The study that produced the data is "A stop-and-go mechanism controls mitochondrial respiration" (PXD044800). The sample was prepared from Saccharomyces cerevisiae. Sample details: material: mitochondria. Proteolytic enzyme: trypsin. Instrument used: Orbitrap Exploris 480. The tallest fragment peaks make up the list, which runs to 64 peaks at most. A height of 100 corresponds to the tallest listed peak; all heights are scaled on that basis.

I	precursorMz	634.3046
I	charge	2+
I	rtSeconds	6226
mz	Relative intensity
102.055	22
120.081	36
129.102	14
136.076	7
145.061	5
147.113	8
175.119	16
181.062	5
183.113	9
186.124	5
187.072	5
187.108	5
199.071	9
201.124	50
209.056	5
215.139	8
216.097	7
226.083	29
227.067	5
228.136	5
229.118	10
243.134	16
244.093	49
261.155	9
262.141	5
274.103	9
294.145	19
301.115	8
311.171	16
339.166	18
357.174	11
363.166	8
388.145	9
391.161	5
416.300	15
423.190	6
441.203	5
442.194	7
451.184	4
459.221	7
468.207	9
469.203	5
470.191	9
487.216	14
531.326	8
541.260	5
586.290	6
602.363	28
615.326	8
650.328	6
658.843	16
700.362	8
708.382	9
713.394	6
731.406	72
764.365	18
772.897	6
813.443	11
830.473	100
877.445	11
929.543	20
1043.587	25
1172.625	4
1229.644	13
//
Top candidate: (+27.99)-TNFLNM(+15.99)QIDK, moderate; or T(+27.99)NFLNM(+15.99)QIDK, very low
Measured neutral mass: 1266.595 Da
Annotation, taking the likeliest candidate: y1 +K = 147.113 | y2 +D = 262.141 | y5 +M(+15.99)QI = 650.328 | y6 +N = 764.365 | y7 +L = 877.445 | b2 +(+27.99)-TN = 244.093 | b3 +F = 391.161 | y1-H2O = 129.102 | y6-CH4SO = 700.362 | y7-CH4SO = 813.443 | b2-H2O = 226.083 | b2-NH3 = 227.067 | b4-NH3 = 487.216 | a1 = 102.055 | a2 = 216.097 | a3 = 363.166 | internal QID = 357.174 | imm F = 120.081